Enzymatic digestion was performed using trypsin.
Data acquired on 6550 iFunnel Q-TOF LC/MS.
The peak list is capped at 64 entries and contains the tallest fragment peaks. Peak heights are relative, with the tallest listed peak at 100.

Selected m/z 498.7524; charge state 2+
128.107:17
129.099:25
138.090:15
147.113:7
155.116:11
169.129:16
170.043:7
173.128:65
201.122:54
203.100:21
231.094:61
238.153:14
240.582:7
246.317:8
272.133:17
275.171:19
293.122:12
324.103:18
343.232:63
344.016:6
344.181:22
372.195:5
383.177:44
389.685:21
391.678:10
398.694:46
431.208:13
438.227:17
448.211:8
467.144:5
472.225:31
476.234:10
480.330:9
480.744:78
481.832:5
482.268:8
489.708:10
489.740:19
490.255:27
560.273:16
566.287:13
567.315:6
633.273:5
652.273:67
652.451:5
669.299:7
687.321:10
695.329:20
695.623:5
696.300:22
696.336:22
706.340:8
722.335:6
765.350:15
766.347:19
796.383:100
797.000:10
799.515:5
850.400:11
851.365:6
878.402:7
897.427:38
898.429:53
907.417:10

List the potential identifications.
VTTEQYQK (0.99)

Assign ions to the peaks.
mz,ion
147.11,y1
173.13,a2
201.12,b2
275.17,y2
389.69,y6-H2O++
398.69,y6++
431.21,b4
438.23,y3
489.74,prec-H2O++
566.29,y4
695.33,y5
722.34,b6
796.38,y6
850.40,b7
897.43,y7

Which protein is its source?
MICOS complex subunit MIC19 (CHCHD3, Q9NX63), residues 158 to 165.

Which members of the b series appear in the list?
b2, b4, b6 and b7.

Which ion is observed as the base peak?
The peak at m/z 796.383 belongs to y6, i.e. the last 6 residues (TEQYQK), charge 1+.